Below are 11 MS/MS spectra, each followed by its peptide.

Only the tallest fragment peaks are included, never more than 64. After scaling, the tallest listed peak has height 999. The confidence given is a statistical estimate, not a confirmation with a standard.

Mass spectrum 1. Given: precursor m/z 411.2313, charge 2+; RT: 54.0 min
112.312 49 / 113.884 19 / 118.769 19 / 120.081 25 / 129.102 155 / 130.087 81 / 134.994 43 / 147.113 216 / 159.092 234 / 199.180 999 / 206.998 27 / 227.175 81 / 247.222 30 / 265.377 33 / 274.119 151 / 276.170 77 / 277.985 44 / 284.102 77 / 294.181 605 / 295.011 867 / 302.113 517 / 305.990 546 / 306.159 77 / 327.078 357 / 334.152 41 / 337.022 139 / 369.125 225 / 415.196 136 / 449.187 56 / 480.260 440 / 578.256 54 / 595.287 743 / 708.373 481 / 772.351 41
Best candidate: LLDWFK (prob. 99%)
Modified residues: none; Chemical formula: C42H60N8O9; Mass error: -0.3 ppm; Intensity explained: 67%; Bonds covered: 5 of 5
What each peak is: 120.08 -> Imm-F, 129.10 -> y1-H2O, 130.09 -> y1-NH3, 147.11 -> y1, 159.09 -> Imm-W, 199.18 -> a2, 227.18 -> b2, 274.12 -> int DW-CO, 276.17 -> y2-H2O, 294.18 -> y2, 302.11 -> int DW, 306.16 -> int WF-CO, 334.15 -> int WF, 415.20 -> int LDW, 480.26 -> y3, 578.26 -> y4-NH3, 595.29 -> y4, 708.37 -> y5

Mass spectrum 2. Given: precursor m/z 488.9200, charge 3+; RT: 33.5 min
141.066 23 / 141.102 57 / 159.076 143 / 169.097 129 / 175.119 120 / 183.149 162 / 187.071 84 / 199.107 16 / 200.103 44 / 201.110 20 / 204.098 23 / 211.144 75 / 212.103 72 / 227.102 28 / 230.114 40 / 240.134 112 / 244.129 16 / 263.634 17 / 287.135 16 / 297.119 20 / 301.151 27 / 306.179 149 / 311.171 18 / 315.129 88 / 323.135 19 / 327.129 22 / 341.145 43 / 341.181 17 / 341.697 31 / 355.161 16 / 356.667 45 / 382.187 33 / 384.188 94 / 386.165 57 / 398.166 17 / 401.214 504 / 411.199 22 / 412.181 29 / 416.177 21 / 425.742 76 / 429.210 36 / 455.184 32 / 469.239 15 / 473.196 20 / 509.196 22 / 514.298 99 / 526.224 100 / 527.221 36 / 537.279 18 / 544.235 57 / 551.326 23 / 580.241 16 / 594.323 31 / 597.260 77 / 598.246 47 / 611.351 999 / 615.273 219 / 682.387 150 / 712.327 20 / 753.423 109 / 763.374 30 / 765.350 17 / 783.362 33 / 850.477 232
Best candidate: DAQASAAPAAPLPER (prob. 99%)
Modified residues: none; Chemical formula: C62H101N19O22; Mass error: +0.9 ppm; Intensity explained: 89%; Bonds covered: 12 of 14; From protein: Equilibrative nucleoside transporter 1 (SLC29A1, Q99808); Taxon: Homo sapiens
What each peak is: 141.10 -> int AP-CO, 159.08 -> a2, 169.10 -> int AP, 175.12 -> y1, 183.15 -> int PL-CO, 187.07 -> b2, 199.11 -> int PE-CO, 200.10 -> int AQ, 201.11 -> y3 2+, 211.14 -> int PL, 212.10 -> int ASA-H2O, 227.10 -> int PE, 230.11 -> int ASA, 240.13 -> int AAP, 287.14 -> a3, 297.12 -> b3-H2O, 301.15 -> int ASAA, 306.18 -> y5 2+, 311.17 -> int AAPA, 315.13 -> b3, 341.70 -> y6 2+, 384.19 -> y3-NH3, 386.17 -> b4, 401.21 -> y3, 425.74 -> y8 2+, 455.18 -> b5-H2O, 473.20 -> b5, 514.30 -> y4, 526.22 -> b6-H2O, 544.24 -> b6, 594.32 -> y5-NH3, 597.26 -> b7-H2O, 598.25 -> b7-NH3, 611.35 -> y5, 615.27 -> b7, 682.39 -> y6, 712.33 -> b8, 753.42 -> y7, 765.35 -> b9-H2O, 783.36 -> b9, 850.48 -> y8

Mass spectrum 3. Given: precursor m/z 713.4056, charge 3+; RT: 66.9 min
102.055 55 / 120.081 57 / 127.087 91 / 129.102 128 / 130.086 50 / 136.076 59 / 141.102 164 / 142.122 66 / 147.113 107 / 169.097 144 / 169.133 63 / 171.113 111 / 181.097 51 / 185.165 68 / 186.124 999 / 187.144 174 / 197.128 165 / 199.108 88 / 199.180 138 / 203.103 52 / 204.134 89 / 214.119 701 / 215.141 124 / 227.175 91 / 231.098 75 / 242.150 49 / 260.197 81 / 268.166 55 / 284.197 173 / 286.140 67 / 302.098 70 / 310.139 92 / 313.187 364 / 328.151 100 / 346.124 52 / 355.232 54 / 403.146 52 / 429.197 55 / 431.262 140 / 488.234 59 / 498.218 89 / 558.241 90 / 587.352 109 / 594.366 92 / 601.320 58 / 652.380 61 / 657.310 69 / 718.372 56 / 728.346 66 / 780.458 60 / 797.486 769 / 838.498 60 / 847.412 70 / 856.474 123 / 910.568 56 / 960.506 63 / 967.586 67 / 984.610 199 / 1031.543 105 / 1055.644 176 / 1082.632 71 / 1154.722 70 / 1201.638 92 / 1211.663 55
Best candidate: NVVLPTETEVAPAKDVTLLK at M+1 (prob. 90%)
Modified residues: none; Chemical formula: C96H165N23O31; Intensity explained: 46%; Bonds covered: 9 of 19; From protein: Microtubule-associated protein 4 (MAP4, P27816); Taxon: Homo sapiens
What each peak is: 102.06 -> Imm-E, 129.10 -> y1-H2O, 130.09 -> y1-NH3, 147.11 -> y1, 186.12 -> a2, 187.14 -> y3 2+, 214.12 -> b2, 260.20 -> y2, 268.17 -> int VAP, 310.14 -> int PTE-H2O, 313.19 -> b3, 328.15 -> int PTE, 429.20 -> int PTET, 558.24 -> int PTETE, 657.31 -> int PTETEV, 856.47 -> y16 2+, 967.59 -> y9-NH3, 984.61 -> y9, 1055.64 -> y10, 1154.72 -> y11

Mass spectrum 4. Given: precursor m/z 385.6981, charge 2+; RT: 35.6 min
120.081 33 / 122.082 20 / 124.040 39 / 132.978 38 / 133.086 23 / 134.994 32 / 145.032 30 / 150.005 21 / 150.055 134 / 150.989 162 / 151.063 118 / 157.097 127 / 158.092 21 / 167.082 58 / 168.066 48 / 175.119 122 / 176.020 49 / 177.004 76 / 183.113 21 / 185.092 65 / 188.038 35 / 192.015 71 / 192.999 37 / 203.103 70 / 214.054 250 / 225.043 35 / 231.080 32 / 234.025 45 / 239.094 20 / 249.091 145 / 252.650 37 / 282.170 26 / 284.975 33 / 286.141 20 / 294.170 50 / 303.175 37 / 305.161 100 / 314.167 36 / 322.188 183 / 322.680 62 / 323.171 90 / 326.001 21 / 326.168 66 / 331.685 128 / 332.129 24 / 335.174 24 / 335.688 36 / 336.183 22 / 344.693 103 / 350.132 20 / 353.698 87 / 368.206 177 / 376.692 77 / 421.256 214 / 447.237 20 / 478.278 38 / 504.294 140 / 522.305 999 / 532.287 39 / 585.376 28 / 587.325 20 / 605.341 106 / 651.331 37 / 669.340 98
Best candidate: TM[Oxidation]TVFR (prob. 99%)
Modified residues: oxidation on M2; Chemical formula: C33H55N9O10S; Mass error: +3.1 ppm; Intensity explained: 52%; Bonds covered: 5 of 5; From protein: U3 small nucleolar RNA-associated protein 6 homolog (UTP6, Q9NYH9); Taxon: Homo sapiens
What each peak is: 120.08 -> Imm-F, 158.09 -> y1-NH3, 175.12 -> y1, 185.09 -> b2-CH4SO, 231.08 -> b2-H2O, 249.09 -> b2, 252.65 -> y4-H2O 2+, 286.14 -> b3-CH4SO, 303.18 -> y5-CH4SO 2+, 305.16 -> y2-NH3, 322.19 -> y2, 326.17 -> y5-H2O 2+, 332.13 -> b3-H2O, 335.17 -> y5 2+, 353.70 -> prec-CH4SO 2+, 376.69 -> prec-H2O 2+, 421.26 -> y3, 504.29 -> y4-H2O, 522.31 -> y4, 605.34 -> y5-CH4SO, 651.33 -> y5-H2O, 669.34 -> y5

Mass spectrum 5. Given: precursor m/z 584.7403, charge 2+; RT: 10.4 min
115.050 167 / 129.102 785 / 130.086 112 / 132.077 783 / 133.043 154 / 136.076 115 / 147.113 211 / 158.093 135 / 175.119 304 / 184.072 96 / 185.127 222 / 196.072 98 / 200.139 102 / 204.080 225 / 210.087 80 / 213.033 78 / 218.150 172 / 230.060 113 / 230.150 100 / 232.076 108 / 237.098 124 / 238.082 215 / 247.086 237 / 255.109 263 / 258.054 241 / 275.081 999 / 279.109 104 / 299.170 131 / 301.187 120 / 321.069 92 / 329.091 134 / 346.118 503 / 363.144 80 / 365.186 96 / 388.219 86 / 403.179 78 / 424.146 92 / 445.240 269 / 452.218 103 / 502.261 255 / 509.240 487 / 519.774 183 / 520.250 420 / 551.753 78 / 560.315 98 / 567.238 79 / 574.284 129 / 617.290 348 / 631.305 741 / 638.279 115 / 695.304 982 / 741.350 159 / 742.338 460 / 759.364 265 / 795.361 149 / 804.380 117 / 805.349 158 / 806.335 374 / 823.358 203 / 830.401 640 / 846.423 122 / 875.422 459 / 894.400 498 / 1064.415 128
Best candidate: NC[Carbamidomethyl]AQGEGSM[Oxidation]AK (prob. 99%)
Modified residues: carbamidomethylation on C2 and oxidation on M9; Chemical formula: C43H73N15O19S2; Mass error: +1.0 ppm; Intensity explained: 57%; Bonds covered: 9 of 10; From protein: (E3-independent) E2 ubiquitin-conjugating enzyme (UBE2O, Q9C0C9); Taxon: Homo sapiens
What each peak is: 129.10 -> y1-H2O, 130.09 -> y1-NH3, 133.04 -> Imm-C(cam), 147.11 -> y1, 200.14 -> y2-H2O, 218.15 -> y2, 247.09 -> a2, 258.05 -> b2-NH3, 275.08 -> b2, 301.19 -> y3-CH4SO, 329.09 -> b3-NH3, 346.12 -> b3, 365.19 -> y3, 388.22 -> y4-CH4SO, 403.18 -> y8-H2O 2+, 445.24 -> y5-CH4SO, 452.22 -> y4, 509.24 -> y5, 574.28 -> y6-CH4SO, 631.31 -> y7-CH4SO, 638.28 -> y6, 695.30 -> y7, 759.36 -> y8-CH4SO, 805.35 -> y8-H2O, 806.34 -> y8-NH3, 823.36 -> y8, 830.40 -> y9-CH4SO, 894.40 -> y9

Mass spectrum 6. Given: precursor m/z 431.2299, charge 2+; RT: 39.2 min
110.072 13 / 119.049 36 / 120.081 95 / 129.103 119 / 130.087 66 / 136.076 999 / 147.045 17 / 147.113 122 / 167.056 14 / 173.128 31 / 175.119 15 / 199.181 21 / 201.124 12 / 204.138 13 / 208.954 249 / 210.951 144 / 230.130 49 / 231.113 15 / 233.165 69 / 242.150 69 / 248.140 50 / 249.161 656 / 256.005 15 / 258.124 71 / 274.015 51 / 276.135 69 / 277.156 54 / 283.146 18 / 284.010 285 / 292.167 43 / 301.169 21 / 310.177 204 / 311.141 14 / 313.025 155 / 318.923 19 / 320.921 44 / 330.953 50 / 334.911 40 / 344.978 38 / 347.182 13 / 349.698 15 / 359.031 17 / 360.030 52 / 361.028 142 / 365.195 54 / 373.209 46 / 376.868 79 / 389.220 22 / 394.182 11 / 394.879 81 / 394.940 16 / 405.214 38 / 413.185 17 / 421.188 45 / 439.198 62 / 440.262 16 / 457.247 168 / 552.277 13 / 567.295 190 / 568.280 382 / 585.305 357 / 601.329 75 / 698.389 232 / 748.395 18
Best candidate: YIQFYK (prob. 98%)
Modified residues: none; Chemical formula: C44H60N8O10; Mass error: +2.3 ppm; Intensity explained: 65%; Bonds covered: 5 of 5; From protein: UBX domain-containing protein 7 (UBXN7, O94888); Taxon: Homo sapiens
What each peak is: 120.08 -> Imm-F, 129.10 -> y1-H2O, 130.09 -> y1-NH3, 136.08 -> Imm-Y, 147.11 -> y1, 242.15 -> int IQ, 248.14 -> int QF-CO, 249.16 -> a2, 276.14 -> int QF, 277.16 -> b2, 283.15 -> int FY-CO, 292.17 -> y2-H2O, 310.18 -> y2, 311.14 -> int FY, 349.70 -> y5 2+, 389.22 -> int IQF, 405.21 -> b3, 439.20 -> int QFY, 457.25 -> y3, 567.30 -> y4-H2O, 568.28 -> y4-NH3, 585.31 -> y4, 698.39 -> y5

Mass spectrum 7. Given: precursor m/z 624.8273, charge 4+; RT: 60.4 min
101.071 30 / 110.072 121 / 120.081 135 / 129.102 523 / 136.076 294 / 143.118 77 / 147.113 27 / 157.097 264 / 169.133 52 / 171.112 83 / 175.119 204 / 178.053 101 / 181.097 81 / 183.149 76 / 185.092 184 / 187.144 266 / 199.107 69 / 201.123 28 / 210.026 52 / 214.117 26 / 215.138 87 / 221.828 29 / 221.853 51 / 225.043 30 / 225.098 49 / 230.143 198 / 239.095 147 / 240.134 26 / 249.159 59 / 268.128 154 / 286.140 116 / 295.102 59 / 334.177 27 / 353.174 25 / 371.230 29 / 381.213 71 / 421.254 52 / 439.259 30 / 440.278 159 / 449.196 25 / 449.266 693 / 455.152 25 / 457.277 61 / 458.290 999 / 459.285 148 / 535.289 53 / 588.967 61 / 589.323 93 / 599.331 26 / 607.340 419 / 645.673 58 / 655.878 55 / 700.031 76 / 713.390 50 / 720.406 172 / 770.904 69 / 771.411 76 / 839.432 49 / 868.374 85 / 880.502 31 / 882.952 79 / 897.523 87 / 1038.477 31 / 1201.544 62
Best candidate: SPTLYGISHDDLKGDPLLDQRR (prob. 99%)
Modified residues: none; Chemical formula: C108H174N32O36; Mass error: +1.3 ppm; Intensity explained: 53%; Bonds covered: 14 of 21; From protein: U5 small nuclear ribonucleoprotein 200 kDa helicase (SNRNP200, O75643); Taxon: Homo sapiens
What each peak is: 101.07 -> Imm-Q, 110.07 -> Imm-H, 136.08 -> Imm-Y, 143.12 -> int GI-CO, 157.10 -> a2, 171.11 -> int GI, 175.12 -> y1, 181.10 -> int PT-H2O, 185.09 -> b2, 187.14 -> int TL-CO, 199.11 -> int PT, 201.12 -> int IS, 215.14 -> int TL, 225.10 -> int SH, 230.14 -> y3 2+, 268.13 -> b3-H2O, 286.14 -> b3, 334.18 -> int LYG, 381.21 -> b4-H2O, 449.27 -> y7 2+, 455.15 -> int SHDD, 459.29 -> y3, 535.29 -> y9 2+, 588.97 -> y15 3+, 599.33 -> y10 2+, 645.67 -> y17 3+, 655.88 -> y11 2+, 700.03 -> y18 3+, 713.39 -> y12 2+, 770.90 -> y13 2+, 771.41 -> y20 3+, 839.43 -> y14 2+, 880.50 -> y7-NH3, 882.95 -> y15 2+, 897.52 -> y7

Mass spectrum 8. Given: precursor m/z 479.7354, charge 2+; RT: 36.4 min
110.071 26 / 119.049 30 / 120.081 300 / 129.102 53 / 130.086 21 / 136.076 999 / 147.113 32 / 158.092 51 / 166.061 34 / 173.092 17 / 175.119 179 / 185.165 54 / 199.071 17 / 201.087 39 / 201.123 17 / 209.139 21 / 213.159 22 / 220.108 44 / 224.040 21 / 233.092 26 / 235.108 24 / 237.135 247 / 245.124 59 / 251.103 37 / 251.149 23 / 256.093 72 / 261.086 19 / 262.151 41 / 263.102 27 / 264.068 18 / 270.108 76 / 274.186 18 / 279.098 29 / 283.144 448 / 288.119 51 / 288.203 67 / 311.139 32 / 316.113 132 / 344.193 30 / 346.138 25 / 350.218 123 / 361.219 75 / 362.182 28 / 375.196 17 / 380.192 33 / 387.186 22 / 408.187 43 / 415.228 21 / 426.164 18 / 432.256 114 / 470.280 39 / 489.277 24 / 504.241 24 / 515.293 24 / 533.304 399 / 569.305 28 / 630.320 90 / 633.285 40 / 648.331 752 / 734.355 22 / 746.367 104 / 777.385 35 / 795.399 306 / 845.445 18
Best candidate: YFDTAVSR (prob. 99%)
Modified residues: none; Chemical formula: C43H63N11O14; Mass error: +0.7 ppm; Intensity explained: 71%; Bonds covered: 7 of 7; From protein: HLA class I histocompatibility antigen, C alpha chain (HLA-C, P10321); Taxon: Homo sapiens
What each peak is: 120.08 -> Imm-F, 136.08 -> Imm-Y, 158.09 -> y1-NH3, 173.09 -> int TA, 175.12 -> y1, 235.11 -> int FD-CO, 245.12 -> y2-NH3, 262.15 -> y2, 263.10 -> int FD, 270.11 -> int DTA-H2O, 283.14 -> a2, 288.12 -> int DTA, 311.14 -> b2, 344.19 -> y3-NH3, 361.22 -> y3, 387.19 -> int DTAV, 415.23 -> y4-NH3, 426.16 -> b3, 432.26 -> y4, 515.29 -> y5-H2O, 533.30 -> y5, 630.32 -> y6-H2O, 648.33 -> y6, 777.39 -> y7-H2O, 795.40 -> y7

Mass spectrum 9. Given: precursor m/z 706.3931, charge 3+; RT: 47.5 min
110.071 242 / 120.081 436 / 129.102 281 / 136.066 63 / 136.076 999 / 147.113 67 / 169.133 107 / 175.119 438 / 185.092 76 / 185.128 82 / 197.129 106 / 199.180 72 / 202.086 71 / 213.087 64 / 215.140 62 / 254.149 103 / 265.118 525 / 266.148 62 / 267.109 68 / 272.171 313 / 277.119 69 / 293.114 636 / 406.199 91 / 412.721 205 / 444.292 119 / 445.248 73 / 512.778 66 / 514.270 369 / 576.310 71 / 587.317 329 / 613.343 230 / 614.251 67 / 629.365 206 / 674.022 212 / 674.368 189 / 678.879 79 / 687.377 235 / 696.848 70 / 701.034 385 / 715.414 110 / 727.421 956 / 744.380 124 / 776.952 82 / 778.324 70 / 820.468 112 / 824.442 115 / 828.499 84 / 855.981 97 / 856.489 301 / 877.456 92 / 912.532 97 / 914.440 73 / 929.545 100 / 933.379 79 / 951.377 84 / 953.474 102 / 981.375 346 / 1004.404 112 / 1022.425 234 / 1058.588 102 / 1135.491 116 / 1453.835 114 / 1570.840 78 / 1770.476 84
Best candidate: YEIASVPVSLQTLKPVTDR at M+1 (prob. 90%)
Modified residues: none; Chemical formula: C95H158N24O30; Intensity explained: 49%; Bonds covered: 11 of 18; From protein: WD repeat-containing protein WRAP73 (WRAP73, Q9P2S5); Taxon: Homo sapiens
What each peak is: 136.08 -> Imm-Y, 169.13 -> int VP-CO, 175.12 -> y1, 185.13 -> int IA, 197.13 -> int VP, 215.14 -> int TL, 265.12 -> a2, 293.11 -> b2, 406.20 -> b3, 587.32 -> y5, 629.37 -> y11 2+, 715.41 -> y6, 727.42 -> y13 2+, 776.95 -> y14 2+, 820.47 -> y15 2+, 828.50 -> y7, 855.98 -> y16 2+, 856.49 -> y16 2+ iso1, 912.53 -> y17 2+, 929.55 -> y8, 1058.59 -> prec 2+, 1453.84 -> y13

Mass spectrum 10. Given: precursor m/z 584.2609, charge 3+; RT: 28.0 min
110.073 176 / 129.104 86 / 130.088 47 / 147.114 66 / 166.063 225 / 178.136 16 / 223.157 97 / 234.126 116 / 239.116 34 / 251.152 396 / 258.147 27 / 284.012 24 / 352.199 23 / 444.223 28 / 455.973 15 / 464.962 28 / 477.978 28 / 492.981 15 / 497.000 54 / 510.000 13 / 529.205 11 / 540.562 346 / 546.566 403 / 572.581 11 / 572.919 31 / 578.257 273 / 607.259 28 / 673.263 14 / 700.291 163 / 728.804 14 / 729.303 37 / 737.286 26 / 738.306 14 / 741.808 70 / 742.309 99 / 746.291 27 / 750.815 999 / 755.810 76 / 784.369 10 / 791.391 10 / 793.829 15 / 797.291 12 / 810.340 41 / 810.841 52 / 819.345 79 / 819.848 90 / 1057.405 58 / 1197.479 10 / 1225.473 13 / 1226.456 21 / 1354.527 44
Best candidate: IHTGERPYGC[Carbamidomethyl]SEC[Carbamidomethyl]GK (prob. 90%)
Modified residues: carbamidomethylation on C10 and carbamidomethylation on C13; Chemical formula: C71H111N23O25S2; Mass error: +2.6 ppm; Intensity explained: 73%; Bonds covered: 7 of 14; From protein: Zinc finger protein 557 (ZNF557, Q8N988); Taxon: Homo sapiens
What each peak is: 110.07 -> Imm-H, 129.10 -> y1-H2O, 130.09 -> y1-NH3, 147.11 -> y1, 223.16 -> a2, 239.12 -> int HT, 251.15 -> b2, 352.20 -> b3, 444.22 -> int TGER, 529.21 -> y9 2+, 546.57 -> y14 3+, 578.26 -> prec-H2O 3+, 607.26 -> y10 2+, 700.29 -> y12 2+, 741.81 -> y13-H2O 2+, 742.31 -> y13-NH3 2+, 750.82 -> y13 2+, 793.83 -> b14-H2O 2+, 797.29 -> y7, 810.34 -> y14-H2O 2+, 810.84 -> y14-H2O 2+ iso1, 819.35 -> y14 2+, 819.85 -> y14 2+ iso1, 1057.41 -> y9

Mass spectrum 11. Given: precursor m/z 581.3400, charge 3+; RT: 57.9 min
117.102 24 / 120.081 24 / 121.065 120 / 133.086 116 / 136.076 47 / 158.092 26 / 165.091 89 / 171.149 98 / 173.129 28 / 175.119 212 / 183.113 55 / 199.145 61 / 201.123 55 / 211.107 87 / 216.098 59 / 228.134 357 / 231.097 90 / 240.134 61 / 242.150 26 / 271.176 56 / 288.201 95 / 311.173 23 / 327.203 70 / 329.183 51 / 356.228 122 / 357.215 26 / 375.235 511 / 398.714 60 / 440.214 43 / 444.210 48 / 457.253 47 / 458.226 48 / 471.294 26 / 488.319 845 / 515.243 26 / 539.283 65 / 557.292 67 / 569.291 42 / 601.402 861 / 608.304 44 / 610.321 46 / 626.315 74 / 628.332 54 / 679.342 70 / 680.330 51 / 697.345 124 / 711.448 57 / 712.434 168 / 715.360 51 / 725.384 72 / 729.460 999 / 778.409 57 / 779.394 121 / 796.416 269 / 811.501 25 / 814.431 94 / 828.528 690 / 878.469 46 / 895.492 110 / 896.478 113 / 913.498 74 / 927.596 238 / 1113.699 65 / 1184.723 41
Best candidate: LNTEVASVVVQLLSIR at M+1 (prob. 90%)
Modified residues: none; Chemical formula: C77H137N21O24; Intensity explained: 86%; Bonds covered: 14 of 15; From protein: Insulin receptor substrate 4 (IRS4, O14654); Taxon: Homo sapiens
What each peak is: 158.09 -> y1-NH3, 171.15 -> int VV-CO, 173.13 -> int LS-CO, 175.12 -> y1, 183.11 -> int LS-H2O, 199.15 -> int VV, 201.12 -> int LS, 211.11 -> b2-NH3, 216.10 -> int NT, 228.13 -> b2, 231.10 -> int TE, 242.15 -> int QL, 271.18 -> y2-NH3, 288.20 -> y2, 311.17 -> b3-H2O, 327.20 -> int VVQ, 329.18 -> b3, 356.23 -> y6-H2O 2+, 357.22 -> int VASV, 375.24 -> y3, 440.21 -> b4-H2O, 444.21 -> int NTEV, 458.23 -> b4, 471.29 -> y4-NH3, 488.32 -> y4, 539.28 -> b5-H2O, 557.29 -> b5, 601.40 -> y5, 610.32 -> b6-H2O, 628.33 -> b6, 697.35 -> b7-H2O, 711.45 -> y6-H2O, 712.43 -> y6-NH3, 715.36 -> b7, 729.46 -> y6, 796.42 -> b8-H2O, 811.50 -> y7-NH3, 814.43 -> b8, 828.53 -> y7, 895.49 -> b9-H2O, 896.48 -> b9-NH3, 913.50 -> b9, 927.60 -> y8, 1113.70 -> y10

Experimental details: The sample was taken from Homo sapiens. Enzyme: trypsin. Fragmentation was done with HCD.